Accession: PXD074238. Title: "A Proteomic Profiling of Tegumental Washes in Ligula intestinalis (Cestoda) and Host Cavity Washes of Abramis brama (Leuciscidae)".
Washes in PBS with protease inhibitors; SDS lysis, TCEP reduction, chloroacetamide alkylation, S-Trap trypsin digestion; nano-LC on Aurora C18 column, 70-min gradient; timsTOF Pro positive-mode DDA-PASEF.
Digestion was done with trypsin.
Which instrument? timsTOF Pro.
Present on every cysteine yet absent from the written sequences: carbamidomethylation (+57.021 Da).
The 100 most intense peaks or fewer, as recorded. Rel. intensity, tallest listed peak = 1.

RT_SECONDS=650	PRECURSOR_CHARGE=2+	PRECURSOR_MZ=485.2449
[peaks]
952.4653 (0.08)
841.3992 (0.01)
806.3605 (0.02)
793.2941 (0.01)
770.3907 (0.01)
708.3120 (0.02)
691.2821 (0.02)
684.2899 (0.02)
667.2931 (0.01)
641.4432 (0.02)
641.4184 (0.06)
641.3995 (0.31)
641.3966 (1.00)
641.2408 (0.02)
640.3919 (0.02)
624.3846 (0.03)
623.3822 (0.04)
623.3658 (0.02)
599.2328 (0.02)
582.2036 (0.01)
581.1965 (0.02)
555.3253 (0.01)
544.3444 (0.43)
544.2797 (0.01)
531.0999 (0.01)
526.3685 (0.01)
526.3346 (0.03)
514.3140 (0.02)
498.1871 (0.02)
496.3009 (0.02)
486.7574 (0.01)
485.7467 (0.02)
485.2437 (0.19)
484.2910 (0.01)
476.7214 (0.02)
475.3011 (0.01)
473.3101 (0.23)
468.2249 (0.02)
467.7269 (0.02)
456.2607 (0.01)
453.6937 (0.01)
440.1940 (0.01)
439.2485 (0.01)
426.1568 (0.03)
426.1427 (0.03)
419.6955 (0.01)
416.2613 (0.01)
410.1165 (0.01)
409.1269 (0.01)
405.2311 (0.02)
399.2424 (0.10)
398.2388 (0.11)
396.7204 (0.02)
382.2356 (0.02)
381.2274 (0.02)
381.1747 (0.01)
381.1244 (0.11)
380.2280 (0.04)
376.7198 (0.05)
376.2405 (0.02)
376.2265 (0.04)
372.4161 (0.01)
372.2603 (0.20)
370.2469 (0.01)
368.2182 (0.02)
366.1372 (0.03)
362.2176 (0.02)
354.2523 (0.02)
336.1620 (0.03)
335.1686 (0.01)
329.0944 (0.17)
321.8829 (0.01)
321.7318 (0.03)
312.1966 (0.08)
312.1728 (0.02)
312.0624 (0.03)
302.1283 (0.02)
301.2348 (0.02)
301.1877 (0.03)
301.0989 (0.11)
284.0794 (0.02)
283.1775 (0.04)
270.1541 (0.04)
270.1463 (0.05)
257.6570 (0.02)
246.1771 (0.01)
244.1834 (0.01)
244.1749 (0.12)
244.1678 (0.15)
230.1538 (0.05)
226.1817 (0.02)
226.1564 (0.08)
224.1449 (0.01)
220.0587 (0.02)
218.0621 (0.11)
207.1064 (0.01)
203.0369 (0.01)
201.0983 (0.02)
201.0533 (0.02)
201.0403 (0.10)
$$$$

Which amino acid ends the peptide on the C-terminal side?
Lysine (K)

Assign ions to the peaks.
y2 +PK: 244.1678
y3 +K: 372.2603
y4 +T: 473.3101
y5 +A: 544.3444
y6 +P: 641.3995
y7++ +Q[-17.0265]: 376.7198
y8++ +G: 405.2311
b2 +CG: 218.0621
b3 +Q[-17.0265]: 329.0944
b4 +P: 426.1427
y2-H2O: 226.1564
y3-H2O: 354.2523
y5-H2O: 526.3346
y6-H2O: 623.3822
y6-H2O++: 312.1966
y8-NH3++: 396.7204
b3-NH3: 312.0624
b4-NH3: 409.1269
b6-NH3: 581.1965
b7-H2O: 708.3120
b8-NH3: 806.3605
a3: 301.0989
p++: 485.2437
internal-PAT: 270.1463
internal-ATK-H2O: 283.1775
internal-ATK: 301.1877
internal-PATK: 398.2388
p++ M+1: 485.7467
b6-NH3 M+1: 582.2036
y6-H2O M+1: 624.3846

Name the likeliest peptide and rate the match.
{"CGQ[-17.0265]PATKPK": "very likely"}

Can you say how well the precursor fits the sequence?
With a calculated m/z of 485.2448, the error comes to +0.3 ppm.